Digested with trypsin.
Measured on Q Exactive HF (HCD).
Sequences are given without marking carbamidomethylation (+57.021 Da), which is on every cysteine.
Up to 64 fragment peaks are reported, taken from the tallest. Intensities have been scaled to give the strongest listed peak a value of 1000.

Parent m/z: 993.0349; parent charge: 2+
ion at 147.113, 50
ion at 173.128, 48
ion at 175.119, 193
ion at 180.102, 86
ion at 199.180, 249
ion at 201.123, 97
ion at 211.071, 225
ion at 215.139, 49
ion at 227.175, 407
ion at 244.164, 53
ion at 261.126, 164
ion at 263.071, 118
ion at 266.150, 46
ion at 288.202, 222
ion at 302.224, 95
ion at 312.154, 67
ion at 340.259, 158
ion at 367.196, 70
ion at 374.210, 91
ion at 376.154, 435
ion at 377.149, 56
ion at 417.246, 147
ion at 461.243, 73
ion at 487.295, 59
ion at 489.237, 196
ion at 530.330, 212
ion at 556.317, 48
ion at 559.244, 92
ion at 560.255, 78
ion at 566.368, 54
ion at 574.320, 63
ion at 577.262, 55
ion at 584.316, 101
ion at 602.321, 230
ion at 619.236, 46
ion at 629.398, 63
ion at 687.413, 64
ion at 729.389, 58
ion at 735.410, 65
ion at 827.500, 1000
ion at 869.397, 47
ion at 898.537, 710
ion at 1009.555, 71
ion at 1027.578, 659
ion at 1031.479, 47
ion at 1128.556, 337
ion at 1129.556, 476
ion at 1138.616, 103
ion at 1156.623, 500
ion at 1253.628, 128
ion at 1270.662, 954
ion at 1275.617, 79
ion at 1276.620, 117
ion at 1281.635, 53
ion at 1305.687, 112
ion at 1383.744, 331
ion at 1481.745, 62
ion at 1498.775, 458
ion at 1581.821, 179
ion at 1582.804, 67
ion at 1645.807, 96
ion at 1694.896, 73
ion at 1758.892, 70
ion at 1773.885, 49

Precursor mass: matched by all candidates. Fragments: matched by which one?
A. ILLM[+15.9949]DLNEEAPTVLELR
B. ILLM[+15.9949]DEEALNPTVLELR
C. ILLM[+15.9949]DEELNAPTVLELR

It's A: ILLM[+15.9949]DLNEEAPTVLELR. Match counts for b and y ions: 18 for A, 14 for B and 15 for C.

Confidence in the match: high, 99%
Annotated peaks:
175.119	y1 +R
288.202	y2 +L
417.246	y3 +E
530.330	y4 +L
629.398	y5 +V
827.500	y7 +PT
898.537	y8 +A
1027.578	y9 +E
1156.623	y10 +E
1270.662	y11 +N
1383.744	y12 +L
1498.775	y13 +D
1645.807	y14 +M[+15.9949]
1758.892	y15 +L
227.175	b2 +IL
340.259	b3 +L
487.295	b4 +M[+15.9949]
602.321	b5 +D
1138.616	y10-H2O
1253.628	y11-NH3
1481.745	y13-NH3
1581.821	y14-CH4SO
1694.896	y15-CH4SO
584.316	b5-H2O
199.180	a2
173.128	internal TV-CO
201.123	internal TV
261.126	internal LM[+15.9949]
263.071	internal M[+15.9949]D
374.210	internal LLM[+15.9949]
376.154	internal LM[+15.9949]D
489.237	internal LLM[+15.9949]D